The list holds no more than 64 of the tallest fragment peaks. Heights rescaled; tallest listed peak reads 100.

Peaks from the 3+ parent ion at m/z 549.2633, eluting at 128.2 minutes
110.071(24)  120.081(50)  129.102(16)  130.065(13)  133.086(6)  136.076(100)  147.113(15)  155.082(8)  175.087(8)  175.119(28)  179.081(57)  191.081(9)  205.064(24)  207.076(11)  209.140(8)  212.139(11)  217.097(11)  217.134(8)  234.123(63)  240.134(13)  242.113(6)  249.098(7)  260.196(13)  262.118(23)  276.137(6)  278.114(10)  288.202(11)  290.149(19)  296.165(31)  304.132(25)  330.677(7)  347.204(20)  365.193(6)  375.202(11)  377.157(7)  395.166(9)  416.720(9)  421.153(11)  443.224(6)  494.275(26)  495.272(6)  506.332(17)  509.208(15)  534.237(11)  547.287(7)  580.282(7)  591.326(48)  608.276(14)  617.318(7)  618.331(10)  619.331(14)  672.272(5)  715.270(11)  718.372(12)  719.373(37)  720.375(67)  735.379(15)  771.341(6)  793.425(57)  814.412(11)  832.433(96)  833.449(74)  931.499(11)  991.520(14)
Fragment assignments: 110.07 = immonium H | 120.08 = immonium F | 136.08 = immonium Y | 155.08 = internal-PG | 175.12 = y1 | 179.08 = a1 | 207.08 = b1 | 242.11 = internal-PGS | 296.17 = y5^2 | 330.68 = y6-H2O^2 | 347.20 = y3 | 365.19 = internal-QHV | 377.16 = internal-EQH-H2O | 395.17 = internal-EQH | 416.72 = y8^2 | 494.28 = y4 | 509.21 = internal-NEQH | 591.33 = y5 | 735.38 = y7 | 814.41 = y8-H2O | 832.43 = y8 | 931.50 = y9
What it could be:
1. [Carbamyl]-YNEQHVPGSPFTAR: 0.99
Modifications: carbamylation on the N-terminus | Theoretical neutral mass: 1644.7645 Da | Error: +2.2 ppm | Backbone bonds with an ion: 8 of 13 | Source protein: Filamin-A (FLNA, P21333) | Location: 1938-1951 | Organism: Homo sapiens | Measured neutral mass: 1644.768 Da

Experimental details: The biological source of the sample is Homo sapiens. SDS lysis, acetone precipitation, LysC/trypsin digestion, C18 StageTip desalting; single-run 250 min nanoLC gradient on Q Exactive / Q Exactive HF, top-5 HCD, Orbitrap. Cleavage enzyme: trypsin. The fragmentation method was HCD.